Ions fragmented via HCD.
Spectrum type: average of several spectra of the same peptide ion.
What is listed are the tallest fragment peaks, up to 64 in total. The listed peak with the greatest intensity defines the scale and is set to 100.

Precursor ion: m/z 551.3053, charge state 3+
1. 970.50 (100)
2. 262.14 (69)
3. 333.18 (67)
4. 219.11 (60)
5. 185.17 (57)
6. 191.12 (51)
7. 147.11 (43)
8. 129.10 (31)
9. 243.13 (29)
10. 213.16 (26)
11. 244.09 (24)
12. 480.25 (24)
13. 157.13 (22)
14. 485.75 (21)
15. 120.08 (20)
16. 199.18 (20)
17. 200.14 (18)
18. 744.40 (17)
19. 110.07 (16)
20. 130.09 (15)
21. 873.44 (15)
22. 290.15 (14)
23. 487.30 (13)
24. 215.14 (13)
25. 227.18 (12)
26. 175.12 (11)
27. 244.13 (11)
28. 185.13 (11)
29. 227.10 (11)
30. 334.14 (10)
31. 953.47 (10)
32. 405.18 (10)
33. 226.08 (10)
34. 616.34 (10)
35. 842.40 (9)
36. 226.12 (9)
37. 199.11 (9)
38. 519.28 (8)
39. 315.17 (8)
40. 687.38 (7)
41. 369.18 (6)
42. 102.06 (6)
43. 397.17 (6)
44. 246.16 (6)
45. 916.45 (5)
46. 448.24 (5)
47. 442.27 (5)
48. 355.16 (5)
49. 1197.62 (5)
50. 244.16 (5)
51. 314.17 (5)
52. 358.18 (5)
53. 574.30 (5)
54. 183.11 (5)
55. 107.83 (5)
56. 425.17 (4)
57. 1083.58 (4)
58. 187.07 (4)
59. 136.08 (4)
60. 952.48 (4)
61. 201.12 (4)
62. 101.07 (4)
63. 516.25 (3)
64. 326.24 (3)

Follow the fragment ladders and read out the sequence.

The neutral mass calculated from the precursor m/z 551.3053 and charge 3+ is 1650.894 Da.

The y ladder begins at 19.018 (water plus a proton) and is read from the C-terminus:
y1 147.11: +128.09 = K
y2 244.16: +97.05 = P
y4 487.30: +243.14 = possibly D + K, or R + S (order not shown)
y5 616.34: +129.04 = E
y6 744.40: +128.06 = Q
y7 873.44: +129.04 = E
y8 970.50: +97.06 = P
y9 1083.58: +113.08 = L/I
y10 1197.62: +114.04 = N
Taking the last y ion from MH+ leaves 454.28 = a stretch of undetermined residues

The b ladder begins at 1.007 (a proton) and is read from the N-terminus:
b2 213.16: +212.15 = possibly L/I + V (order not shown)
b3 326.24: +113.08 = L/I

b 326.24 plus y 1197.62 differs from the neutral mass plus two protons by 129.05 = E

Sequence with mass gaps: <212.15>LENLPEQE<243.14>PK. L is written for L/I.

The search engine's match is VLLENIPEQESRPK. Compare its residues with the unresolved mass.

VL weighs 212.152, for the gap of 212.15.
SR weighs 243.133, for the gap of 243.14.
Whole peptide: calculated 1650.894 Da, measured 1650.894.

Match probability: 0.99
Fragment ions:
  101.07 Q immonium
  102.06 E immonium
  129.10 y1-H2O
  130.09 y1-NH3
  147.11 y1
  185.17 a2
  213.16 b2
  244.16 y2
  326.24 b3
  355.16 int PEQ
  485.75 y8^2
  487.30 y4
  616.34 y5
  744.40 y6
  873.44 y7
  952.48 y8-H2O
  953.47 y8-NH3
  970.50 y8
  1083.58 y9
  1197.62 y10